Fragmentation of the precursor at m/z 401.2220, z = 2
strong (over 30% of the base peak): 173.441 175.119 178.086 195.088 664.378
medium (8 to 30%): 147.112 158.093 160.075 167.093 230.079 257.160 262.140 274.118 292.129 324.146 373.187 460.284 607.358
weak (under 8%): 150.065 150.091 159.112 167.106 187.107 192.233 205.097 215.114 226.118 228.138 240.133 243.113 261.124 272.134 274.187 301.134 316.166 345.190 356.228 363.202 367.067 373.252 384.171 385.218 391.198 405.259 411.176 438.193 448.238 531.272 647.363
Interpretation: HGFSVVR (0.99)
Modifications: none; Molecular formula: C36H56N12O9; Calculated mass: 800.4293 Da; Bond coverage: 6 of 6; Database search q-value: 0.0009; Species: Clostridioides difficile; Order not fixed by the main ion series: none
Ions assigned:
| m/z | ion |
|---|---|
| 175.119 | y1 |
| 274.187 | y2 |
| 373.252 | y3 |
| 460.284 | y4 |
| 607.358 | y5 |
| 664.378 | y6 |
| 195.088 | b2 |
| 158.093 | y1-17 |
| 257.160 | y2-17 |
| 356.228 | y3-17 |
| 324.146 | b3-18 |
| 411.176 | b4-18 |
| 167.093 | a2 |
| 159.112 | internal SV-28 |
| 187.107 | internal SV |
| 205.097 | internal GF |
| 274.118 | internal GFS-18 |
| 292.129 | internal GFS |
| 391.198 | internal GFSV |

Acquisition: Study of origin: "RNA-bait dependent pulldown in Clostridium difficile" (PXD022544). Sample from Clostridioides difficile 630. RNA-binding proteins of Clostridium difficile strain 630 were captured from cell lysate with biotinylated bait RNAs on streptavidin beads and identified by mass spectrometry. Conditions of this sample: strain: 630; material: cell lysate; extract: RNA-bait pull-down eluate (streptavidin beads). The enzyme used for digestion was trypsin. The instrument in this experiment was Orbitrap Fusion; ions were fragmented by HCD.